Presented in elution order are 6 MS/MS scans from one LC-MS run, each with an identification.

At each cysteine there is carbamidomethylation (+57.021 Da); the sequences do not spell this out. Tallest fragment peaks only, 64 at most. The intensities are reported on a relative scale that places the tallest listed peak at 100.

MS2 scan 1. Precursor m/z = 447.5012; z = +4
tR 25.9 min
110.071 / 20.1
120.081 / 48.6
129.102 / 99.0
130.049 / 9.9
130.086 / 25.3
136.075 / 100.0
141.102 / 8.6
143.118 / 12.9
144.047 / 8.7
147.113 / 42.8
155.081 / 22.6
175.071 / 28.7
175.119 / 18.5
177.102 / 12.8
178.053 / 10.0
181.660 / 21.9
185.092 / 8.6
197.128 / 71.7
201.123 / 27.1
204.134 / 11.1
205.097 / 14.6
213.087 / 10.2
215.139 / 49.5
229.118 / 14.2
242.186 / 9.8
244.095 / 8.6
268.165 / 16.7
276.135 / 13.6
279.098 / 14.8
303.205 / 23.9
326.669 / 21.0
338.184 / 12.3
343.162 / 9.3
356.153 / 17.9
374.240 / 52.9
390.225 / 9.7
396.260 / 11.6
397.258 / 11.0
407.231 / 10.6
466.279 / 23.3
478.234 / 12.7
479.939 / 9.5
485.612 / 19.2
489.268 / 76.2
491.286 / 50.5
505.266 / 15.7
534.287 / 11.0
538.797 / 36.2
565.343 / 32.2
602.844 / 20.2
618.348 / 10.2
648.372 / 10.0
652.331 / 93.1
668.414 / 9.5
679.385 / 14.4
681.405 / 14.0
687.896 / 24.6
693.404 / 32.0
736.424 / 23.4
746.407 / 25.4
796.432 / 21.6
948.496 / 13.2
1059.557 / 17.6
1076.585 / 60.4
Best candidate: IDSPGLKPASQQVYRK
Certainty: 99%
Mods: none; Molecular formula: C79H131N23O24
Fragment ions:
110.071 / 20.1 ?
120.081 / 48.6 ?
129.102 / 99.0 y1-18
130.049 / 9.9 ?
130.086 / 25.3 y1-17
136.075 / 100.0 immonium Y
141.102 / 8.6 ?
143.118 / 12.9 ?
144.047 / 8.7 ?
147.113 / 42.8 y1
155.081 / 22.6 ?
175.071 / 28.7 ?
175.119 / 18.5 ?
177.102 / 12.8 ?
178.053 / 10.0 ?
181.660 / 21.9 ?
185.092 / 8.6 ?
197.128 / 71.7 ?
201.123 / 27.1 a2
204.134 / 11.1 ?
205.097 / 14.6 ?
213.087 / 10.2 ?
215.139 / 49.5 ?
229.118 / 14.2 b2
242.186 / 9.8 ?
244.095 / 8.6 ?
268.165 / 16.7 internal PGL
276.135 / 13.6 ?
279.098 / 14.8 ?
303.205 / 23.9 ?
326.669 / 21.0 ?
338.184 / 12.3 ?
343.162 / 9.3 ?
356.153 / 17.9 ?
374.240 / 52.9 ?
390.225 / 9.7 ?
396.260 / 11.6 internal PGLK
397.258 / 11.0 ?
407.231 / 10.6 ?
466.279 / 23.3 y3
478.234 / 12.7 ?
479.939 / 9.5 ?
485.612 / 19.2 ?
489.268 / 76.2 ?
491.286 / 50.5 y13(3+)
505.266 / 15.7 ?
534.287 / 11.0 ?
538.797 / 36.2 y9(2+)
565.343 / 32.2 y4
602.844 / 20.2 y10(2+)
618.348 / 10.2 ?
648.372 / 10.0 ?
652.331 / 93.1 ?
668.414 / 9.5 ?
679.385 / 14.4 y12-17(2+)
681.405 / 14.0 ?
687.896 / 24.6 y12(2+)
693.404 / 32.0 y5
736.424 / 23.4 y13(2+)
746.407 / 25.4 ?
796.432 / 21.6 ?
948.496 / 13.2 ?
1059.557 / 17.6 y9-17
1076.585 / 60.4 y9

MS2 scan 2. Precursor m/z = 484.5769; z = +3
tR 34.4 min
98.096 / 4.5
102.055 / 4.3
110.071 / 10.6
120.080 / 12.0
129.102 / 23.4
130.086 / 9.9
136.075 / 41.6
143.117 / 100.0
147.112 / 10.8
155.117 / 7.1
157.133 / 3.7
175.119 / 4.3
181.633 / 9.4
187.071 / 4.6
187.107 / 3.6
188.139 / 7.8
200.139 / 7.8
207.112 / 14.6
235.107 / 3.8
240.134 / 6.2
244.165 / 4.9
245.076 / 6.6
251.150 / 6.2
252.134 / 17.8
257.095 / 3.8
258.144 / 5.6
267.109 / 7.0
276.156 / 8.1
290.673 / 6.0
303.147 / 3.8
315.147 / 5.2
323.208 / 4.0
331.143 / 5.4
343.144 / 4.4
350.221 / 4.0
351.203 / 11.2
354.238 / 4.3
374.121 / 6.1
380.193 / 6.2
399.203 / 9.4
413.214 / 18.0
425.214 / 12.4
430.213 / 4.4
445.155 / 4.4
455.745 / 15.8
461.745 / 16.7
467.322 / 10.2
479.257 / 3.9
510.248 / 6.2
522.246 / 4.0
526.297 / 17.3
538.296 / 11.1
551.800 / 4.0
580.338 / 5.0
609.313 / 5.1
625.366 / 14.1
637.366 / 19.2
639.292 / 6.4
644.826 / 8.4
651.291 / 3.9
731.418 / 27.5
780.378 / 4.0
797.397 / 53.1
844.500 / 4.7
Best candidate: YADEEIPRSPFK
Certainty: 99%
Mods: none; Molecular formula: C66H98N16O21
Fragment ions:
98.096 / 4.5 ?
102.055 / 4.3 immonium E
110.071 / 10.6 ?
120.080 / 12.0 immonium F
129.102 / 23.4 y1-18
130.086 / 9.9 y1-17
136.075 / 41.6 immonium Y
143.117 / 100.0 ?
147.112 / 10.8 y1
155.117 / 7.1 ?
157.133 / 3.7 ?
175.119 / 4.3 ?
181.633 / 9.4 ?
187.071 / 4.6 ?
187.107 / 3.6 ?
188.139 / 7.8 ?
200.139 / 7.8 ?
207.112 / 14.6 a2
235.107 / 3.8 b2
240.134 / 6.2 ?
244.165 / 4.9 ?
245.076 / 6.6 ?
251.150 / 6.2 ?
252.134 / 17.8 ?
257.095 / 3.8 ?
258.144 / 5.6 ?
267.109 / 7.0 ?
276.156 / 8.1 ?
290.673 / 6.0 ?
303.147 / 3.8 ?
315.147 / 5.2 ?
323.208 / 4.0 ?
331.143 / 5.4 ?
343.144 / 4.4 ?
350.221 / 4.0 ?
351.203 / 11.2 ?
354.238 / 4.3 ?
374.121 / 6.1 internal DEE
380.193 / 6.2 ?
399.203 / 9.4 ?
413.214 / 18.0 ?
425.214 / 12.4 ?
430.213 / 4.4 ?
445.155 / 4.4 internal ADEE
455.745 / 15.8 ?
461.745 / 16.7 ?
467.322 / 10.2 ?
479.257 / 3.9 ?
510.248 / 6.2 ?
522.246 / 4.0 b9-18(2+)
526.297 / 17.3 ?
538.296 / 11.1 ?
551.800 / 4.0 y9(2+)
580.338 / 5.0 ?
609.313 / 5.1 y10(2+)
625.366 / 14.1 ?
637.366 / 19.2 ?
639.292 / 6.4 ?
644.826 / 8.4 y11(2+)
651.291 / 3.9 ?
731.418 / 27.5 y6
780.378 / 4.0 ?
797.397 / 53.1 ?
844.500 / 4.7 y7

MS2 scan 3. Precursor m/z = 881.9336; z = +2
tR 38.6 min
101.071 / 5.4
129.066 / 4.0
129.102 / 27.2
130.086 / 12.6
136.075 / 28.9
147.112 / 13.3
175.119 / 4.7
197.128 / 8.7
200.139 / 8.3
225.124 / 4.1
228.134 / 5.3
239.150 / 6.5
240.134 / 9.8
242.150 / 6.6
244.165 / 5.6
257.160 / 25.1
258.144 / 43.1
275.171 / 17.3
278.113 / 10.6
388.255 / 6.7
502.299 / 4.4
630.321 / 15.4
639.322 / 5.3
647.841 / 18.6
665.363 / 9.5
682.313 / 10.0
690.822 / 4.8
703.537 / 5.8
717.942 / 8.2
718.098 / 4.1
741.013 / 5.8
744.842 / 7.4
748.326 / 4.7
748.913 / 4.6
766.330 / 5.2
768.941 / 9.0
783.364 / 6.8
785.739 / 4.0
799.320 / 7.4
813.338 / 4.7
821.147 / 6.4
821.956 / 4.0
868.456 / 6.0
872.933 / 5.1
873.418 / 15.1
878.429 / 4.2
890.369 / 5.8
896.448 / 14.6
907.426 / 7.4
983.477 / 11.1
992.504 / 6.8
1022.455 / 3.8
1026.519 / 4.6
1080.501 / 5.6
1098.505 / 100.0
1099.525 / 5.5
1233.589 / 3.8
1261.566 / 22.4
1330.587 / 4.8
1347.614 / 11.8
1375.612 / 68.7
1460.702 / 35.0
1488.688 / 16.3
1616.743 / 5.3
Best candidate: [-17.0265]-QLEDGRTLSDYNIQK
Certainty: 99%
Mods: cyclisation to pyroglutamate on the N-terminus; Molecular formula: C75H119N21O28
Fragment ions:
101.071 / 5.4 immonium Q
129.066 / 4.0 ?
129.102 / 27.2 y1-18
130.086 / 12.6 y1-17
136.075 / 28.9 immonium Y
147.112 / 13.3 y1
175.119 / 4.7 ?
197.128 / 8.7 a2
200.139 / 8.3 internal NI-28
225.124 / 4.1 b2
228.134 / 5.3 internal NI
239.150 / 6.5 ?
240.134 / 9.8 ?
242.150 / 6.6 internal IQ
244.165 / 5.6 ?
257.160 / 25.1 y2-18
258.144 / 43.1 y2-17
275.171 / 17.3 y2
278.113 / 10.6 internal YN
388.255 / 6.7 y3
502.299 / 4.4 y4
630.321 / 15.4 ?
639.322 / 5.3 y11-17(2+)
647.841 / 18.6 y11(2+)
665.363 / 9.5 y5
682.313 / 10.0 b6
690.822 / 4.8 ?
703.537 / 5.8 ?
717.942 / 8.2 ?
718.098 / 4.1 ?
741.013 / 5.8 ?
744.842 / 7.4 b13(2+)
748.326 / 4.7 ?
748.913 / 4.6 ?
766.330 / 5.2 b7-17
768.941 / 9.0 ?
783.364 / 6.8 b7
785.739 / 4.0 ?
799.320 / 7.4 ?
813.338 / 4.7 ?
821.147 / 6.4 ?
821.956 / 4.0 ?
868.456 / 6.0 a8
872.933 / 5.1 p-18(2+)
873.418 / 15.1 p-17(2+)
878.429 / 4.2 b8-18
890.369 / 5.8 ?
896.448 / 14.6 b8
907.426 / 7.4 ?
983.477 / 11.1 b9
992.504 / 6.8 ?
1022.455 / 3.8 ?
1026.519 / 4.6 ?
1080.501 / 5.6 b10-18
1098.505 / 100.0 b10
1099.525 / 5.5 ?
1233.589 / 3.8 ?
1261.566 / 22.4 b11
1330.587 / 4.8 ?
1347.614 / 11.8 a12
1375.612 / 68.7 b12
1460.702 / 35.0 a13
1488.688 / 16.3 b13
1616.743 / 5.3 b14

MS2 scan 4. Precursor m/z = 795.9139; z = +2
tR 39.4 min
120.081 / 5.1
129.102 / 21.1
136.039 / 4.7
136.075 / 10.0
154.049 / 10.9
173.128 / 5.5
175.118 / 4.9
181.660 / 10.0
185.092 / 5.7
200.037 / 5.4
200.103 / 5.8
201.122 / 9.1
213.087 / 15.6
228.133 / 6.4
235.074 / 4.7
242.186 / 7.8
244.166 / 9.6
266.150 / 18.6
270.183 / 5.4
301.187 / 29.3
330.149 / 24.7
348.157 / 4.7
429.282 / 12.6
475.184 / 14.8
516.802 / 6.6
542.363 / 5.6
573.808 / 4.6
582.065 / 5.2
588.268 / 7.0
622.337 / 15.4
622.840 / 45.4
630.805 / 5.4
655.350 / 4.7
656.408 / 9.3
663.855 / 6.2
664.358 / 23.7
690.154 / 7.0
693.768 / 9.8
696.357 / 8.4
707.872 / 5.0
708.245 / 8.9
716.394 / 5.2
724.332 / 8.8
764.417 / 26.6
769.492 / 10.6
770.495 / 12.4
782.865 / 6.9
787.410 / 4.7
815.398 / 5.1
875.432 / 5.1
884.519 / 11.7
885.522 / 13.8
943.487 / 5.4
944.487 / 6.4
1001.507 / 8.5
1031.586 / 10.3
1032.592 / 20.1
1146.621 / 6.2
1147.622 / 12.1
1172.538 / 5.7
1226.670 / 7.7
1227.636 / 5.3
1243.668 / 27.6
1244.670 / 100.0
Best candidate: ISM[+15.9949]PDFDLNLKGPK
Certainty: 99%
Mods: oxidation on M3; Molecular formula: C71H115N17O22S
Fragment ions:
120.081 / 5.1 immonium F
129.102 / 21.1 y1-18
136.039 / 4.7 ?
136.075 / 10.0 ?
154.049 / 10.9 ?
173.128 / 5.5 a2
175.118 / 4.9 ?
181.660 / 10.0 ?
185.092 / 5.7 ?
200.037 / 5.4 ?
200.103 / 5.8 ?
201.122 / 9.1 b2
213.087 / 15.6 ?
228.133 / 6.4 ?
235.074 / 4.7 ?
242.186 / 7.8 ?
244.166 / 9.6 y2
266.150 / 18.6 ?
270.183 / 5.4 ?
301.187 / 29.3 y3
330.149 / 24.7 b3-18
348.157 / 4.7 b3
429.282 / 12.6 y4
475.184 / 14.8 internal PDFD
516.802 / 6.6 ?
542.363 / 5.6 y5
573.808 / 4.6 y10(2+)
582.065 / 5.2 ?
588.268 / 7.0 internal PDFDL
622.337 / 15.4 y11(2+)
622.840 / 45.4 ?
630.805 / 5.4 ?
655.350 / 4.7 ?
656.408 / 9.3 y6
663.855 / 6.2 ?
664.358 / 23.7 ?
690.154 / 7.0 ?
693.768 / 9.8 ?
696.357 / 8.4 ?
707.872 / 5.0 ?
708.245 / 8.9 ?
716.394 / 5.2 ?
724.332 / 8.8 ?
764.417 / 26.6 ?
769.492 / 10.6 y7
770.495 / 12.4 ?
782.865 / 6.9 ?
787.410 / 4.7 ?
815.398 / 5.1 ?
875.432 / 5.1 ?
884.519 / 11.7 y8
885.522 / 13.8 ?
943.487 / 5.4 ?
944.487 / 6.4 ?
1001.507 / 8.5 ?
1031.586 / 10.3 y9
1032.592 / 20.1 ?
1146.621 / 6.2 y10
1147.622 / 12.1 ?
1172.538 / 5.7 ?
1226.670 / 7.7 ?
1227.636 / 5.3 ?
1243.668 / 27.6 y11
1244.670 / 100.0 ?

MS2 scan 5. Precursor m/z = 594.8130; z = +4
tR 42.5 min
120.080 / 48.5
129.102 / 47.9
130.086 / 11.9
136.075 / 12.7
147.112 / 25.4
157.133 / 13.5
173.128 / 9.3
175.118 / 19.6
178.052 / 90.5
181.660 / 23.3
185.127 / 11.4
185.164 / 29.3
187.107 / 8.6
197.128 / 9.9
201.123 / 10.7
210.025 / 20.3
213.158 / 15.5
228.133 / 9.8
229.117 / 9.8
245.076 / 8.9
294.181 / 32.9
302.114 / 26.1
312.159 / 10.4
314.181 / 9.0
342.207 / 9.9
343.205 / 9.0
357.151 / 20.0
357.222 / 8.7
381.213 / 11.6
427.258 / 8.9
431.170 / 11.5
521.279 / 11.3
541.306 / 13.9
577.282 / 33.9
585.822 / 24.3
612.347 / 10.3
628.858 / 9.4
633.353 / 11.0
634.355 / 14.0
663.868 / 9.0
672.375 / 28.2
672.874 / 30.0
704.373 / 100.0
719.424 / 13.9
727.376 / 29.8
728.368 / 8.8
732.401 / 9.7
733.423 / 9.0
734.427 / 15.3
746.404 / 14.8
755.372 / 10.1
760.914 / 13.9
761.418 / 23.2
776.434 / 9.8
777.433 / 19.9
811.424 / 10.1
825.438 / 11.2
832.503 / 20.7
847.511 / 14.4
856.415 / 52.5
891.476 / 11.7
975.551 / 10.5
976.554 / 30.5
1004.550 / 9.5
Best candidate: KGQLNADEISLRPAQSFLM[+15.9949]NK
Certainty: 90%
Mods: oxidation on M19; Molecular formula: C102H170N30O33S
Fragment ions:
120.080 / 48.5 immonium F
129.102 / 47.9 y1-18
130.086 / 11.9 y1-17
136.075 / 12.7 ?
147.112 / 25.4 y1
157.133 / 13.5 ?
173.128 / 9.3 ?
175.118 / 19.6 ?
178.052 / 90.5 ?
181.660 / 23.3 ?
185.127 / 11.4 ?
185.164 / 29.3 ?
187.107 / 8.6 ?
197.128 / 9.9 ?
201.123 / 10.7 ?
210.025 / 20.3 ?
213.158 / 15.5 ?
228.133 / 9.8 ?
229.117 / 9.8 ?
245.076 / 8.9 ?
294.181 / 32.9 ?
302.114 / 26.1 ?
312.159 / 10.4 ?
314.181 / 9.0 b3
342.207 / 9.9 ?
343.205 / 9.0 ?
357.151 / 20.0 ?
357.222 / 8.7 internal SLR
381.213 / 11.6 ?
427.258 / 8.9 ?
431.170 / 11.5 ?
521.279 / 11.3 y4
541.306 / 13.9 b5
577.282 / 33.9 ?
585.822 / 24.3 ?
612.347 / 10.3 b6
628.858 / 9.4 ?
633.353 / 11.0 ?
634.355 / 14.0 ?
663.868 / 9.0 ?
672.375 / 28.2 y12-64(2+)
672.874 / 30.0 y12-64(2+) isotope
704.373 / 100.0 y12(2+)
719.424 / 13.9 ?
727.376 / 29.8 b7
728.368 / 8.8 ?
732.401 / 9.7 ?
733.423 / 9.0 ?
734.427 / 15.3 ?
746.404 / 14.8 ?
755.372 / 10.1 y6
760.914 / 13.9 y13(2+)
761.418 / 23.2 y13(2+) isotope
776.434 / 9.8 ?
777.433 / 19.9 ?
811.424 / 10.1 b15(2+)
825.438 / 11.2 y14(2+)
832.503 / 20.7 ?
847.511 / 14.4 ?
856.415 / 52.5 b8
891.476 / 11.7 ?
975.551 / 10.5 ?
976.554 / 30.5 ?
1004.550 / 9.5 ?

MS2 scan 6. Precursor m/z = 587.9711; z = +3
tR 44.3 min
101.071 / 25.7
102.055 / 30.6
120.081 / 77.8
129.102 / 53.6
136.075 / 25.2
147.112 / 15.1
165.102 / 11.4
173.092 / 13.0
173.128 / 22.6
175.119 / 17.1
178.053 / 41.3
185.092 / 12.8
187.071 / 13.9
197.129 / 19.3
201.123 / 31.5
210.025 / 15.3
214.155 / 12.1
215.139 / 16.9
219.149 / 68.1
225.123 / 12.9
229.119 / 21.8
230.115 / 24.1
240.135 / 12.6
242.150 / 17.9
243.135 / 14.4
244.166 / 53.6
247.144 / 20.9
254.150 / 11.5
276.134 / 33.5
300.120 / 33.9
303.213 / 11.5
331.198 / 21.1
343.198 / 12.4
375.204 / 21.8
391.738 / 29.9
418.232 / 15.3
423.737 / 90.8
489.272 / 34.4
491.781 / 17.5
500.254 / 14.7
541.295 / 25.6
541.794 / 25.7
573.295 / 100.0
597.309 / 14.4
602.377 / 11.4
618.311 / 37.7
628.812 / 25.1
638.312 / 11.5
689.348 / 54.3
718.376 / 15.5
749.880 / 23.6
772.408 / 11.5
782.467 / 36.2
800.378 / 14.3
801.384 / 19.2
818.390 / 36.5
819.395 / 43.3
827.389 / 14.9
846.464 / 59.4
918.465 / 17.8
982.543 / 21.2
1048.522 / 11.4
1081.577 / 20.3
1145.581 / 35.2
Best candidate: VFQLEPSDPM[+15.9949]LWRK
Certainty: 99%
Mods: oxidation on M10; Molecular formula: C81H124N20O22S
Fragment ions:
101.071 / 25.7 immonium Q
102.055 / 30.6 immonium E
120.081 / 77.8 immonium F
129.102 / 53.6 y1-18
136.075 / 25.2 ?
147.112 / 15.1 y1
165.102 / 11.4 ?
173.092 / 13.0 ?
173.128 / 22.6 ?
175.119 / 17.1 ?
178.053 / 41.3 ?
185.092 / 12.8 ?
187.071 / 13.9 ?
197.129 / 19.3 ?
201.123 / 31.5 ?
210.025 / 15.3 ?
214.155 / 12.1 ?
215.139 / 16.9 ?
219.149 / 68.1 a2
225.123 / 12.9 ?
229.119 / 21.8 ?
230.115 / 24.1 ?
240.135 / 12.6 ?
242.150 / 17.9 ?
243.135 / 14.4 ?
244.166 / 53.6 ?
247.144 / 20.9 b2
254.150 / 11.5 ?
276.134 / 33.5 ?
300.120 / 33.9 internal PSD
303.213 / 11.5 y2
331.198 / 21.1 ?
343.198 / 12.4 ?
375.204 / 21.8 b3
391.738 / 29.9 y6-64(2+)
418.232 / 15.3 ?
423.737 / 90.8 y6(2+)
489.272 / 34.4 ?
491.781 / 17.5 ?
500.254 / 14.7 ?
541.295 / 25.6 y9-64(2+)
541.794 / 25.7 y9-64(2+) isotope
573.295 / 100.0 y9(2+)
597.309 / 14.4 ?
602.377 / 11.4 y4
618.311 / 37.7 ?
628.812 / 25.1 y10-18(2+)
638.312 / 11.5 ?
689.348 / 54.3 ?
718.376 / 15.5 ?
749.880 / 23.6 ?
772.408 / 11.5 ?
782.467 / 36.2 y6-64
800.378 / 14.3 ?
801.384 / 19.2 ?
818.390 / 36.5 ?
819.395 / 43.3 ?
827.389 / 14.9 ?
846.464 / 59.4 y6
918.465 / 17.8 ?
982.543 / 21.2 ?
1048.522 / 11.4 y8
1081.577 / 20.3 y9-64
1145.581 / 35.2 y9
Probably co-isolated: ASLGSLEGEVEAEASSPK, charge 3, m/z 587.62; its peaks: 244.17 y2, 331.20 y3, 418.23 y4, 618.31 y6, 689.35 y7, 818.39 y8

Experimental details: The sample was taken from Mus musculus. Recorded for this sample: material: keratinocytes; genotype: Cre-inducible TurboID-MAP3K1 transgenic. Protein digestion was performed with trypsin. Spectra were recorded on Orbitrap Eclipse using HCD fragmentation.